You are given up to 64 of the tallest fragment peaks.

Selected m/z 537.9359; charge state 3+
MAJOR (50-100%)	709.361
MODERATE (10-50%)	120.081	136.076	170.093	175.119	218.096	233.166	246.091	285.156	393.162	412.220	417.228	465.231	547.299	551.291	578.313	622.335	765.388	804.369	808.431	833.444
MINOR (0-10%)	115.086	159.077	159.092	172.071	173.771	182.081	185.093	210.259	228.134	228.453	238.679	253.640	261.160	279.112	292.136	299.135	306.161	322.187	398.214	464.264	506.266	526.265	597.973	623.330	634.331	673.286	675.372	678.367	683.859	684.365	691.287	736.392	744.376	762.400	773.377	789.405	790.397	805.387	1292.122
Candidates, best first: {"NMFPSNLVSASAAFR": 0.99}
Mods: none
Elemental formula: C71H110N20O21S
Matched intensity: 52%
Cleavages seen: 10 of 14
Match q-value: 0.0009
Order not fixed by the main ion series: N1-M2, P4-N6
Assigned peaks: 120.081 immonium F, 159.077 int SA, 175.119 y1, 185.093 int PS, 218.096 a2, 228.134 int NL, 246.091 b2, 299.135 int PSN, 322.187 y2, 393.162 b3, 412.220 int PSNL, 464.264 y4, 551.291 y5, 622.335 y6, 683.859 y13²⁺, 684.365 y13²⁺ 13C, 691.287 b6, 709.361 y7, 804.369 b7, 808.431 y8

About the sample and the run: The sample comes from Rattus norvegicus. Decellularized scaffolds trypsin-digested; peptides separated on EASY-nLC 1000 nano-UHPLC, NSI ionization, analysed label-free (4D) on Orbitrap Exploris 480. Sample details: material: decellularized polycaprolactone fiber reinforced biotube. Proteins were digested with trypsin. Spectra were acquired by HCD fragmentation.